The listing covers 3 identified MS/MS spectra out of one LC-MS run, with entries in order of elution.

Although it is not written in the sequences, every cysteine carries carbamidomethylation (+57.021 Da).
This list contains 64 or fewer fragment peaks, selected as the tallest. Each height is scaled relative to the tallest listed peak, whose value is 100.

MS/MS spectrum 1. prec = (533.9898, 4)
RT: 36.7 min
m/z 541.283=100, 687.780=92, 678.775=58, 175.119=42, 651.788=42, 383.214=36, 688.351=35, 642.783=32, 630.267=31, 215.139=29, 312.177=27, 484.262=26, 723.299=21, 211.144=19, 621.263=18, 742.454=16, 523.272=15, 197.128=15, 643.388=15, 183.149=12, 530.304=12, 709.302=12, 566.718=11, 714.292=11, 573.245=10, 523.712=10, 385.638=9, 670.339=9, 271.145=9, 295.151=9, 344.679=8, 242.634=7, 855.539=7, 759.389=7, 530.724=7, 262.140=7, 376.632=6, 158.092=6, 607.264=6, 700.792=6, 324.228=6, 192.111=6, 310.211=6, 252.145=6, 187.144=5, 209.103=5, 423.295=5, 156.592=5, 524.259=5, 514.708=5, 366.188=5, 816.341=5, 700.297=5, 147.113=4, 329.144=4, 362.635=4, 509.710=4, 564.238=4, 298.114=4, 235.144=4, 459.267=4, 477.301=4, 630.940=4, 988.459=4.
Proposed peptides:
#1 ELASMAEIYVNDAFGTAHR plus a calcium ion in place of two protons (+37.947 Da), site not determined 90%
Marked peaks: 156.592 y2²⁺; 158.092 y1-NH3; 175.119 y1; 192.111 y3²⁺; 209.103 internal AH; 215.139 a2; 242.634 y4²⁺; 262.140 y5-H2O²⁺; 271.145 y5²⁺; 295.151 y2-NH3; 312.177 y2; 329.144 internal VND; 344.679 y6²⁺; 366.188 y3-NH3; 383.214 y3; 484.262 y4; 523.272 y5-H2O; 524.259 y5-NH3; 541.283 y5; 607.264 y16³⁺; 630.940 y17³⁺; 670.339 y6-H2O; 688.351 y6; 759.389 y7; 988.459 y9

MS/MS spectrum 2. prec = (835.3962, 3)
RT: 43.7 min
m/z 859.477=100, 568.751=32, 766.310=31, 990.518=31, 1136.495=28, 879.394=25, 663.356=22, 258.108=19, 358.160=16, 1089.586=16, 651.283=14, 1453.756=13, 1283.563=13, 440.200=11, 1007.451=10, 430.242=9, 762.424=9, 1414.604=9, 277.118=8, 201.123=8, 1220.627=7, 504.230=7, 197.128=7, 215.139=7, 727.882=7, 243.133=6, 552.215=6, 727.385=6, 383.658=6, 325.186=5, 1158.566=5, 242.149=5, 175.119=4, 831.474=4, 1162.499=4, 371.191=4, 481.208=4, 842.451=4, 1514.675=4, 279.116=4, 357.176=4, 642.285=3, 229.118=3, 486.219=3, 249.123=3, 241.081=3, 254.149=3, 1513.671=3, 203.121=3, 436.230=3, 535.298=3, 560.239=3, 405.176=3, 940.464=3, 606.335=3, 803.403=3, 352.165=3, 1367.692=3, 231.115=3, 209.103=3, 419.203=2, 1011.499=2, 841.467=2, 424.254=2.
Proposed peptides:
#1 HADNNVDIQEFMVMPVGAVNFR selected as M+1 99%
Marked peaks: 175.119 y1; 197.128 internal PV; 201.123 internal DI-CO; 203.121 internal MV-CO; 209.103 b2; 229.118 internal DI; 231.115 internal MV; 242.149 internal IQ; 249.123 internal EF-CO; 254.149 internal PVG; 258.108 internal QE; 277.118 internal EF; 279.116 internal FM; 325.186 internal PVGA; 357.176 internal DIQ; 371.191 internal IQE; 383.658 b7²⁺; 405.176 internal QEF; 419.203 y3-NH3; 424.254 internal PVGAV; 430.242 y8²⁺; 436.230 y3; 440.200 b8²⁺; 486.219 internal DIQE; 504.230 b9²⁺; 535.298 y4; 552.215 b5; 560.239 b10-NH3²⁺; 568.751 b10²⁺; 606.335 y5; 642.285 b11²⁺; 651.283 b6; 663.356 y6; 762.424 y7; 766.310 b7; 842.451 y8-NH3; 859.477 y8; 879.394 b8; 990.518 y9; 1007.451 b9; 1089.586 y10; 1136.495 b10; 1220.627 y11; 1283.563 b11; 1367.692 y12; 1414.604 b12; 1513.671 b13; 1514.675 b13+i

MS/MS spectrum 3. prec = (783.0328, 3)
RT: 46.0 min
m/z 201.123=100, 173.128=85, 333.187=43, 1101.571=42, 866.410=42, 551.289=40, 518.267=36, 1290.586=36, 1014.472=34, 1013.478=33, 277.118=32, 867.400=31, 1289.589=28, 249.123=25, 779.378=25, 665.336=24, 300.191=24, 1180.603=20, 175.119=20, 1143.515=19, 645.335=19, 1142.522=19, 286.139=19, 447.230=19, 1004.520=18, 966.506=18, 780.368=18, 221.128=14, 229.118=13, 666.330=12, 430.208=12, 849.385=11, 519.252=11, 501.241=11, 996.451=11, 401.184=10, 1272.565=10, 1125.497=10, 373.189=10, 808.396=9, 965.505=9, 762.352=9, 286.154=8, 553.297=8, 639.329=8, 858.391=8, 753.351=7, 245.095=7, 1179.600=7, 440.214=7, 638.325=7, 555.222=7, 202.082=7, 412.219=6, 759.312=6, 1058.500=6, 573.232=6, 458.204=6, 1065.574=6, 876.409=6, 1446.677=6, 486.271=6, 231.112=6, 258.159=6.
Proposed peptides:
#1 TVVWN[Deamidated]GPM[Oxidation]GVFEFSNFANGTR 90%
Marked peaks: 173.128 a2; 175.119 y1; 201.123 b2; 202.082 internal SN; 245.095 internal PM[Oxidation]; 249.123 internal FE-CO; 258.159 internal VW-CO; 277.118 internal FE; 286.154 internal VW; 300.191 b3; 333.187 y3; 401.184 internal VWN[Deamidated]; 430.208 y4-NH3; 447.230 y4; 458.204 internal VWN[Deamidated]G; 486.271 b4; 501.241 y5-NH3; 518.267 y5; 665.336 y6; 762.352 y7-NH3; 779.378 y7; 849.385 y8-NH3; 866.410 y8; 996.451 y9-NH3; 1013.478 y9; 1058.500 b10; 1125.497 y10-NH3; 1142.522 y10; 1272.565 y11-NH3; 1289.589 y11; 1290.586 y11+i

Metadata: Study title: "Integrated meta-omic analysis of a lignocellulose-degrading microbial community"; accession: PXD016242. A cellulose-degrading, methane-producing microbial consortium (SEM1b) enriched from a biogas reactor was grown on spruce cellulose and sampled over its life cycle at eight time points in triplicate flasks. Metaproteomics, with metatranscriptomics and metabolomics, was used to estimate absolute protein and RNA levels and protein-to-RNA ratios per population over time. Sample conditions: organism: SEM1b microbial consortium (Ruminiclostridium thermocellum, Coprothermobacter proteolyticus, Methanothermobacter thermautotrophicus and others); material: cells from culture; medium: spruce cellulose medium; time: 18 h. The proteins had been digested by trypsin. Mass spectrometer: Q Exactive. Fragmentation method: HCD.